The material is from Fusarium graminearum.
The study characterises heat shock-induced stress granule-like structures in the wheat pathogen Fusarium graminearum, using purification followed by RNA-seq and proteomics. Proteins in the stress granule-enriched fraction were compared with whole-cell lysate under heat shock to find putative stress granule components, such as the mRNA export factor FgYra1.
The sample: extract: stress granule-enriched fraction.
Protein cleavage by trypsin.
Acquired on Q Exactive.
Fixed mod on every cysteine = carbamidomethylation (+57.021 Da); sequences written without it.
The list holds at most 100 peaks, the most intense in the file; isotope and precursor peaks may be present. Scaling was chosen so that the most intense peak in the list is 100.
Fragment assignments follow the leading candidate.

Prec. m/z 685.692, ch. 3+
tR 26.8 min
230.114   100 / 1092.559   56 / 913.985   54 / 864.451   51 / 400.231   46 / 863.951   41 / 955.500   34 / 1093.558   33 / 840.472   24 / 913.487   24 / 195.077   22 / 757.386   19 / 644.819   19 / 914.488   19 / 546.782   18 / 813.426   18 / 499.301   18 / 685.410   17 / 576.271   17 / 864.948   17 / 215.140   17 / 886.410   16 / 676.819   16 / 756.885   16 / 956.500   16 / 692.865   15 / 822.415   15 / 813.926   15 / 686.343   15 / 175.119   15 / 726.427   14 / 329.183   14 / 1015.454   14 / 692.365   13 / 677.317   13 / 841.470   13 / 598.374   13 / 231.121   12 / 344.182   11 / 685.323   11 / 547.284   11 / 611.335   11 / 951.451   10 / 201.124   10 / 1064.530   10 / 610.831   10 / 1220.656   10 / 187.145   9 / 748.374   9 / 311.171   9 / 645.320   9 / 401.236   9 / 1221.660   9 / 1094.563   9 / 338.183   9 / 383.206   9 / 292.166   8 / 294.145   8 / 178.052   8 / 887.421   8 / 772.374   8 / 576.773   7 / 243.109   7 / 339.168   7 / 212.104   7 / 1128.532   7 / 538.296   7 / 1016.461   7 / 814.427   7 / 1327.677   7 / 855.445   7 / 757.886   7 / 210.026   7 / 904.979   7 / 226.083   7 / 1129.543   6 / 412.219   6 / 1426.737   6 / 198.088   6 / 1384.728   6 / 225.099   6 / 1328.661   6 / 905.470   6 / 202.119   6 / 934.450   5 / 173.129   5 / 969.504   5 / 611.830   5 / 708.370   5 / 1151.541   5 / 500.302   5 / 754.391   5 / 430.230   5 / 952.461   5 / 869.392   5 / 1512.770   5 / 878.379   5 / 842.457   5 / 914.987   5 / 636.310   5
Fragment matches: 175.119 [y1+ +R] | 400.231 [y3+ +PQ] | 499.301 [y4+ +V] | 598.374 [y5+ +V] | 726.427 [y7+ +GA] | 840.472 [y8+ +N] | 955.500 [y9+ +D] | 1092.559 [y10+ +H] | 546.782 [y10++] | 1220.656 [y11+ +K] | 610.831 [y11++] | 692.365 [y12++ +Y] | 1512.770 [y13+ +E] | 756.885 [y13++] | 813.426 [y14++ +I] | 863.951 [y15++ +T] | 913.487 [y16++ +V] | 230.114 [b2+ +TQ] | 329.183 [b3+ +V] | 430.230 [b4+ +T] | 383.206 [y3-NH3+] | 748.374 [y13-NH3++] | 855.445 [y15-NH3++] | 904.979 [y16-NH3++] | 212.104 [b2-H2O+] | 311.171 [b3-H2O+] | 412.219 [b4-H2O+] | 202.119 [a2+] | 173.129 [int VT-CO] | 187.145 [int TI-CO] | 201.124 [int VT] | 215.140 [int TI] | 243.109 [int NGA] | 292.166 [int YK] | 344.182 [int TIE] | 401.236 [y3+ M+1] | 500.302 [y4+ M+1] | 547.284 [y10++ M+1] | 611.335 [y11++ M+1] | 692.865 [y12++ M+1] | 757.386 [y13++ M+1] | 757.886 [y13++ M+2] | 813.926 [y14++ M+1] | 814.427 [y14++ M+2] | 841.470 [y8+ M+1] | 864.451 [y15++ M+1] | 864.948 [y15++ M+2] | 956.500 [y9+ M+1] | 1093.558 [y10+ M+1] | 1094.563 [y10+ M+2] | 1221.660 [y11+ M+1]
Likeliest peptide: TQVTIEYKHDNGAVVPQR, 99%
Formula: C89H143N27O29
Monoisotopic mass: 2054.0545 Da
Share of listed intensity explained: 64%
Backbone bonds with an ion: 14 of 17
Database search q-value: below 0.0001
Protein match: S-adenosylmethionine synthase (FUG_LOCUS431796, A0A4U9FA55)
Protein's organism: Gibberella zeae
Observed mass: 2054.054 Da
Residues whose order the peaks leave open: T1-Q2, G12-A13, P16-Q17